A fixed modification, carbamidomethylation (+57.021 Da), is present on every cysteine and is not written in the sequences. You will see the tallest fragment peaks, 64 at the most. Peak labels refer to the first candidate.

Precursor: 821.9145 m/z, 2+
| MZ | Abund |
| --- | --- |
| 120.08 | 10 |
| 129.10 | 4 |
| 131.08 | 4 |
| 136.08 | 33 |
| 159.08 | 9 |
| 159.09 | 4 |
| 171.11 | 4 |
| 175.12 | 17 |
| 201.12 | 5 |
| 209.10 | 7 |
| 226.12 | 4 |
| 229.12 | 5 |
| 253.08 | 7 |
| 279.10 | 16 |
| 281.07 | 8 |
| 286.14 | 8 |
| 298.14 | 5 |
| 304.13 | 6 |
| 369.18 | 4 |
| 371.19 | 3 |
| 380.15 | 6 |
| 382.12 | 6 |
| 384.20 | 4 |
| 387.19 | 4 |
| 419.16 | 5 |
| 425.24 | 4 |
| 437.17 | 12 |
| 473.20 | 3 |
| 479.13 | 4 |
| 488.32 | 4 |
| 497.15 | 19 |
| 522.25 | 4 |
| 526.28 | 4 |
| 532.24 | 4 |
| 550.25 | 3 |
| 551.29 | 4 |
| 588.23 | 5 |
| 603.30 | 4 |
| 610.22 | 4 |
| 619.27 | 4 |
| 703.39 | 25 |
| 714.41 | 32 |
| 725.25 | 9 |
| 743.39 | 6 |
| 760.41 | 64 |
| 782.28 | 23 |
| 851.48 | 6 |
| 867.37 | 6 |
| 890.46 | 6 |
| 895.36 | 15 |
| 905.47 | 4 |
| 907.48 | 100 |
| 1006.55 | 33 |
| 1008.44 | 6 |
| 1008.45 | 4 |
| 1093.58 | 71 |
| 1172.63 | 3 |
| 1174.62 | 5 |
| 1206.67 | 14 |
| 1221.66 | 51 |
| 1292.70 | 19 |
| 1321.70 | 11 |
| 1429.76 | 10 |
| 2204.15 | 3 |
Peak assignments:
m/z 175.12: y1 +R
m/z 703.39: y6
m/z 760.41: y7 +G
m/z 907.48: y8 +F
m/z 1006.55: y9 +V
m/z 1093.58: y10 +S
m/z 1206.67: y11 +L
m/z 1321.70: y12 +D
m/z 159.08: b2 +GT
m/z 437.17: b4 +YD
m/z 550.25: b5 +L
m/z 743.39: y7-NH3
m/z 890.46: y8-NH3
m/z 304.13: b3-H2O
m/z 419.16: b4-H2O
m/z 532.24: b5-H2O
m/z 619.27: b6-H2O
m/z 131.08: a2
m/z 522.25: a5
m/z 201.12: int LS
m/z 229.12: int DL
m/z 279.10: int YD
m/z 380.15: int TYD
m/z 120.08: imm(F)
m/z 136.08: imm(Y)
Peptide: GTYDLSVFGPNGFLR
Confidence: near certain, 99%
Theoretical neutral mass: 1641.8151 Da
Precursor mass error: -0.4 ppm
Share of listed intensity explained: 59%
Bond coverage: 9 of 14
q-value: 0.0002

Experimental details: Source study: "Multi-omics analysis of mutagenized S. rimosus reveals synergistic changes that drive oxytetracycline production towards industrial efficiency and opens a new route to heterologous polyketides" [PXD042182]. This one is from Streptomyces rimosus subsp. rimosus. Recorded for this sample: material: cells. Proteins were digested with trypsin. Data were collected on Q Exactive HF. These are deconvoluted peaks, so an ion of higher charge, the precursor included, can appear at its 1+ m/z.